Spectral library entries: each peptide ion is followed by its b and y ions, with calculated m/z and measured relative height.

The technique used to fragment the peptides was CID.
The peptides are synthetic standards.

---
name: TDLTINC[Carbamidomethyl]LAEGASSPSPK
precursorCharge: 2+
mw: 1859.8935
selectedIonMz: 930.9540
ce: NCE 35
peaks:
  330.166: 19  # b3
  331.198: 30  # y3
  428.250: 263  # y4
  430.211: 11  # y9++
  431.214: 75  # b4
  515.282: 353  # y5
  522.272: 3  # y11++
  544.298: 85  # b5
  602.287: 472  # y12++
  602.314: 472  # y6
  658.341: 51  # b6
  659.309: 48  # y13++
  673.352: 135  # y7
  715.851: 33  # y14++
  730.373: 720  # y8
  766.375: 132  # y15++
  818.371: 67  # b7
  822.917: 214  # y16++
  859.416: 454  # y9
  880.430: 5  # y17++
  930.453: 1  # y10
  931.455: 1  # b8
  1002.492: 100  # b9
  1043.537: 273  # y11
  1131.535: 184  # b10
  1188.557: 47  # b11
  1203.567: 302  # y12
  1259.594: 173  # b12
  1317.610: 1000  # y13
  1346.626: 140  # b13
  1430.694: 162  # y14
  1433.658: 102  # b14
  1530.710: 6  # b15
  1531.742: 50  # y15
  1617.742: 66  # b16
  1644.826: 2  # y16
  1714.795: 1  # b17

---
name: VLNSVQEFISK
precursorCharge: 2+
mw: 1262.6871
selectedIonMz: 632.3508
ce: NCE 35
peaks:
  213.160: 126  # b2
  234.145: 145  # y2
  312.174: 3  # y5++
  327.203: 79  # b3
  347.229: 98  # y3
  414.235: 66  # b4
  425.737: 6  # y7++
  469.253: 6  # y8++
  494.297: 180  # y4
  513.303: 214  # b5
  526.275: 399  # y9++
  582.817: 103  # y10++
  623.340: 816  # y5
  641.362: 21  # b6
  751.398: 945  # y6
  770.404: 82  # b7
  850.467: 235  # y7
  917.473: 75  # b8
  937.499: 344  # y8
  1030.557: 206  # b9
  1051.542: 1000  # y9
  1117.589: 43  # b10
  1164.626: 16  # y10

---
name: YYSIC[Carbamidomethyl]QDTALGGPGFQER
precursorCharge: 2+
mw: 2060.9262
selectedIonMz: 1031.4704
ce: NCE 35
peaks:
  304.162: 11  # y2
  327.134: 11  # b2
  414.166: 14  # b3
  432.220: 50  # y3
  527.250: 6  # b4
  579.289: 34  # y4
  624.304: 3  # y12++
  636.310: 20  # y5
  687.281: 11  # b5
  688.334: 10  # y13++
  733.363: 324  # y6
  790.384: 405  # y7
  815.339: 30  # b6
  824.891: 45  # y15++
  847.406: 1000  # y8
  930.366: 66  # b7
  960.490: 376  # y9
  1031.414: 1  # b8
  1031.527: 1  # y10
  1102.451: 96  # b9
  1132.575: 130  # y11
  1215.535: 187  # b10
  1247.601: 119  # y12
  1272.557: 90  # b11
  1329.578: 80  # b12
  1375.660: 79  # y13
  1426.631: 7  # b13
  1483.652: 15  # b14
  1535.691: 167  # y14
  1630.721: 50  # b15
  1735.807: 16  # y16
  1758.779: 26  # b16
  1887.822: 28  # b17
  1898.870: 1  # y17

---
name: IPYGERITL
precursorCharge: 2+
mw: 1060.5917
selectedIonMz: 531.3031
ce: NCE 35
peaks:
  211.144: 28  # b2
  233.150: 37  # y2
  316.192: 2  # y5++
  346.234: 5  # y3
  358.690: 9  # b6++
  374.207: 18  # b3
  415.232: 16  # b7++
  426.235: 73  # y7++
  431.229: 6  # b4
  465.756: 140  # b8++
  474.761: 1000  # y8++
  502.335: 16  # y4
  560.271: 8  # b5
  631.377: 14  # y5
  688.399: 97  # y6
  716.373: 13  # b6
  829.457: 18  # b7
  851.462: 151  # y7
  930.504: 13  # b8
  948.515: 59  # y8

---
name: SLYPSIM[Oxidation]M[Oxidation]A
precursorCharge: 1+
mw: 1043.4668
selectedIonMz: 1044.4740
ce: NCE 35
peaks:
  364.187: 2  # b3
  384.126: 76  # y3
  461.239: 4  # b4
  497.210: 23  # y4
  548.271: 2  # b5
  584.242: 9  # y5
  661.356: 33  # b6
  681.295: 1000  # y6
  808.391: 38  # b7
  844.358: 369  # y7
  955.426: 66  # b8
  957.442: 2  # y8